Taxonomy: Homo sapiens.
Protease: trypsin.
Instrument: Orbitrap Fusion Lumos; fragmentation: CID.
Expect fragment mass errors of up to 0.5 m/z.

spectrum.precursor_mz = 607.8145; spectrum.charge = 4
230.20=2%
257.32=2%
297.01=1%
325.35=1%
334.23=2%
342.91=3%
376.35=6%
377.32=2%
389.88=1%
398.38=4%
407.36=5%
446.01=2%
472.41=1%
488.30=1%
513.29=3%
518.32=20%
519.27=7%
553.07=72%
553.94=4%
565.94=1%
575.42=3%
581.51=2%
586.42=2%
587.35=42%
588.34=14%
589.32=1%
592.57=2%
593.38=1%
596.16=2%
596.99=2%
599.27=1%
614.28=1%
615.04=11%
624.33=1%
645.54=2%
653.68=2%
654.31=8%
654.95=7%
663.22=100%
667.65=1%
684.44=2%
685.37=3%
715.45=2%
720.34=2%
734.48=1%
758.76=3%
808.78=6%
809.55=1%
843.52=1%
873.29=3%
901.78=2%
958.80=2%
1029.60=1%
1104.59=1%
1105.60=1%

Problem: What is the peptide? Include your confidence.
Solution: [TMT6plex]-LEDFRVDPPMGEEGNHK[TMT6plex] - 99%

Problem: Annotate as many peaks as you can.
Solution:
376.35 → y1
513.29 → y2
342.91 → y4(2+)
407.36 → y5(2+)
663.22 → y10(2+)
587.35 → b3
446.01 → b5(2+)
553.07 → b7(2+)
808.78 → b12(2+)
958.80 → b15(2+)
377.32 → y1 M+1
588.34 → b3 M+1

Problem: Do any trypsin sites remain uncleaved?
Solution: 1 (after R5).

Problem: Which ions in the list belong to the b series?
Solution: b3, b5, b7, b12 and b15.

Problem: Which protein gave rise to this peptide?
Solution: La-related protein 1 (LARP1, Q6PKG0), residues 1021 to 1037.

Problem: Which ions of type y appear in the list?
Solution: y1, y2, y4, y5 and y10.